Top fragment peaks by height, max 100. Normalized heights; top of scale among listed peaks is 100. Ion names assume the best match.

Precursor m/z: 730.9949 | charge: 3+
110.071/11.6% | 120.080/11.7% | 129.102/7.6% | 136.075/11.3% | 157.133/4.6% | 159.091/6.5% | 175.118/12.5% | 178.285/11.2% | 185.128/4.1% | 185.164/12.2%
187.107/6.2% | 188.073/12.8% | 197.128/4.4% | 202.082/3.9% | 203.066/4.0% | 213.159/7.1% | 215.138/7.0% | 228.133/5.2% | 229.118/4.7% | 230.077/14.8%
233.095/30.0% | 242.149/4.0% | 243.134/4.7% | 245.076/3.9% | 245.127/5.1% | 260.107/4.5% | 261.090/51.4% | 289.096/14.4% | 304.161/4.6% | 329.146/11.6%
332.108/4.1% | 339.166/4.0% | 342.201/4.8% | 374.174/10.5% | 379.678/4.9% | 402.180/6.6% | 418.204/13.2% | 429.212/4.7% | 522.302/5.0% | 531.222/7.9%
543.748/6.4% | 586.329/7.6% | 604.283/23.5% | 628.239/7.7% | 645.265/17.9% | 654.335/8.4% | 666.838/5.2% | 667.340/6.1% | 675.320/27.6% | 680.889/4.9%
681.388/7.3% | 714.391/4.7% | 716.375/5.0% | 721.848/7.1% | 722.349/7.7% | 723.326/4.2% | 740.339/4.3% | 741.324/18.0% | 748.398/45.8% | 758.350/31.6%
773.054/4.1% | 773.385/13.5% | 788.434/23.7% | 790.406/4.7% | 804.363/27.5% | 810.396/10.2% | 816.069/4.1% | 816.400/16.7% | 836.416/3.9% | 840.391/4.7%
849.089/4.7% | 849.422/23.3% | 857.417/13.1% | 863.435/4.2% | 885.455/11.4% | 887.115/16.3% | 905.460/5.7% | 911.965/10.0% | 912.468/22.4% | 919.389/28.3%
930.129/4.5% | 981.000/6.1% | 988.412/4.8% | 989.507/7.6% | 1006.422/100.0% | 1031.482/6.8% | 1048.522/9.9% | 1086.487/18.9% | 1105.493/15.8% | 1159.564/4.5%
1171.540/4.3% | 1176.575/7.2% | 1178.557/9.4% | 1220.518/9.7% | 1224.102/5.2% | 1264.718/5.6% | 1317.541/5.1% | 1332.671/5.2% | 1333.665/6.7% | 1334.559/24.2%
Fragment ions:
- 175.118: y1
- 304.161: y2
- 418.204: y3
- 604.283: y4
- 675.320: y5
- 804.363: y6
- 919.389: y7
- 1006.422: y8
- 1105.493: y9
- 1220.518: y10
- 1334.559: y11
- 289.096: b3
- 402.180: b4
- 531.222: b5
- 645.265: b6
- 758.350: b7
- 857.417: b8
- 1086.487: b10
- 988.412: y8-H2O
- 1317.541: y11-NH3
- 628.239: b6-NH3
- 740.339: b7-H2O
- 741.324: b7-NH3
- 840.391: b8-NH3
- 242.149: internal GAL
- 329.146: internal VND
- 332.108: internal SDE
- 159.091: imm. W
Candidate: C(+57.02)GALENLVNDVSDEAWNER (confidence 99%)
PTMs: carbamidomethylation on C1
Molecular formula: C90H139N27O35S
Precursor error: -0.9 ppm
Matched intensity: 41%
Cleavages seen: 16 of 18
Taxon: Homo sapiens

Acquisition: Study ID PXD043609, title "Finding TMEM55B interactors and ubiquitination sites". The sample derives from Homo sapiens. The sample: strain: U2OS; material: cells; genotype: overexpression of TMEM55B-GFP; extract: GFP immunoprecipitation, gel bands. The enzyme used for digestion was trypsin. Spectra were acquired by HCD fragmentation; the instrument was Orbitrap Fusion Lumos.